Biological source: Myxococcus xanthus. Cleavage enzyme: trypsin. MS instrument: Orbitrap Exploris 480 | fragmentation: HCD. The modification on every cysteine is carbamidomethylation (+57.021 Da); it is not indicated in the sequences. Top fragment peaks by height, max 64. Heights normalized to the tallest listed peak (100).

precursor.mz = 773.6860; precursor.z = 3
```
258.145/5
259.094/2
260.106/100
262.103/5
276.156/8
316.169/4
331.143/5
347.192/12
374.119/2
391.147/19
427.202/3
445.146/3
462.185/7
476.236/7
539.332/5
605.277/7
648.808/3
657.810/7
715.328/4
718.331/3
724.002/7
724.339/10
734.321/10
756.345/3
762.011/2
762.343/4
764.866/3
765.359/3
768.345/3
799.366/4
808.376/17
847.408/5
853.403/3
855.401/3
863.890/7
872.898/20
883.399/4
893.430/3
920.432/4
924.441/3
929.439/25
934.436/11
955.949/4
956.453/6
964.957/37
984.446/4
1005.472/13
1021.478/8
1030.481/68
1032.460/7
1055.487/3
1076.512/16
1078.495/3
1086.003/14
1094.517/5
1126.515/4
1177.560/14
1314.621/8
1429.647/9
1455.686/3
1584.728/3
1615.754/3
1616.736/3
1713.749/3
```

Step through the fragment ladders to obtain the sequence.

The neutral mass is 2318.036 Da for the 3+ precursor at m/z 773.6860.

The y ions, taken from the C-terminus, build up from water plus a proton (19.018):
y2 276.156: +257.138 = tentatively E + K, or R + T, order unknown
y3 347.192: +71.036 = A
y4 476.236: +129.044 = E
y5 605.277: +129.041 = E
y6 734.321: +129.044 = E
y7 847.408: +113.087 = L/I
y8 934.436: +87.028 = S
y9 1005.472: +71.036 = A
y10 1076.512: +71.040 = A
y11 1177.560: +101.048 = T
y12 1314.621: +137.061 = H
y13 1429.647: +115.026 = D
y15 1615.754: +186.107 = tentatively S + V, order unknown
From: last y ion; to: whole peptide (MH+); difference: 703.29 = an unresolved gap

In the b series, reading runs from the N-terminus and begins at a proton (1.007):
b2 260.106: +259.099 = tentatively C(+57.02) + V, or M + Q, order unknown
b3 391.147: +131.041 = M
b4 462.185: +71.038 = A

Joining the ladders at b 462.185 and y 1615.754: 242.11 = tentatively E + L/I, or N + Q, order unknown

Together the steps give [259.099 Da]MA[242.11 Da][186.107 Da]DHTAASLEEEA[257.138 Da], with each open stretch written as its mass. Leu and Ile weigh the same, so both are written L.

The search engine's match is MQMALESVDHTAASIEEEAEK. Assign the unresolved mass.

259.099 = MQ (calculated 259.099)
242.11 = LE (calculated 242.127)
186.107 = SV (calculated 186.100)
257.138 = EK (calculated 257.138)
Peptide mass: 2318.041 Da (calculated).

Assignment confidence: confident
Fragment ions: 260.11: b(2)+, 1030.48: y(19)++, 964.96: y(18)++, 929.44: y(17)++, 872.90: y(16)++, 391.15: b(3)+, 808.38: y(15)++, 1076.51: y(10)+, 1177.56: y(11)+, 1086.00: y(20)-NH3++, 1005.47: y(9)+, 347.19: y(3)+, 934.44: y(8)+, 734.32: y(6)+, 1429.65: y(13)+, 1021.48: y(19)-H2O++, 276.16: y(2)+, 1314.62: y(12)+, 476.24: y(4)+, 462.19: b(4)+, 863.89: y(16)-H2O++, 657.81: y(12)++, 605.28: y(5)+, 956.45: y(18)-NH3++, 1094.52: y(20)++, 331.14: internal QMA, 847.41: y(7)+, 258.15: y(2)-H2O+, 316.17: internal MAL, 955.95: y(18)-H2O++, 920.43: y(17)-H2O++, 715.33: y(13)++, 799.37: y(15)-H2O++, 648.81: y(12)-H2O++, 756.35: y(14)-NH3++, 764.87: y(14)++, 1615.75: y(15)+, 259.09: internal EE, 374.12: b(3)-NH3+